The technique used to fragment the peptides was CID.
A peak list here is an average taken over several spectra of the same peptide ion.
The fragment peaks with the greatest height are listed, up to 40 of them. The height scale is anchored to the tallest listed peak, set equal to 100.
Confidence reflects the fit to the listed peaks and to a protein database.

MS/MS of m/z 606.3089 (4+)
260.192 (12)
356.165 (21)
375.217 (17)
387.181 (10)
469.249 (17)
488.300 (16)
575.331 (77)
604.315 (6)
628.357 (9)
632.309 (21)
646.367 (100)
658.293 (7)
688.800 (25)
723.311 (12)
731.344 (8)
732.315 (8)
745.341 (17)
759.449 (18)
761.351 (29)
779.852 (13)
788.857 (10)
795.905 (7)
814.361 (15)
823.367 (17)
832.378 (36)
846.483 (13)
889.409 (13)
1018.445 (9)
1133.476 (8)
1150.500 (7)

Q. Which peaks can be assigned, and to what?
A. 260.192 [y2], 356.165 [b3], 375.217 [y3], 387.181 [int ASID], 469.249 [b4], 488.300 [y4], 575.331 [y5], 604.315 [a5], 628.357 [y6-H2O], 632.309 [b5], 646.367 [y6], 688.800 [b12 2+], 745.341 [b13 2+], 759.449 [y7], 761.351 [b6], 779.852 [b14-H2O 2+], 788.857 [b14 2+], 795.905 [y15 2+], 823.367 [b15-H2O 2+], 832.378 [b7], 846.483 [y8], 889.409 [b8], 1018.445 [b9], 1133.476 [b10]

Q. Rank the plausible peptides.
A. FAHLYEAGEDKDLSSLASIDLK (99%)

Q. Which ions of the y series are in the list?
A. y2, y3, y4, y5, y6, y7, y8 and y15.

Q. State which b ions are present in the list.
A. b3, b4, b5, b6, b7, b8, b9, b10, b12, b13 and b14.

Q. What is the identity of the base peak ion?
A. m/z 646.367 corresponds to y6, i.e. the last 6 residues (ASIDLK), charge 1+.

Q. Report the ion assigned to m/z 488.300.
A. The annotation at m/z 488.300 is y4, which stands for the last 4 residues (IDLK), charge 1+.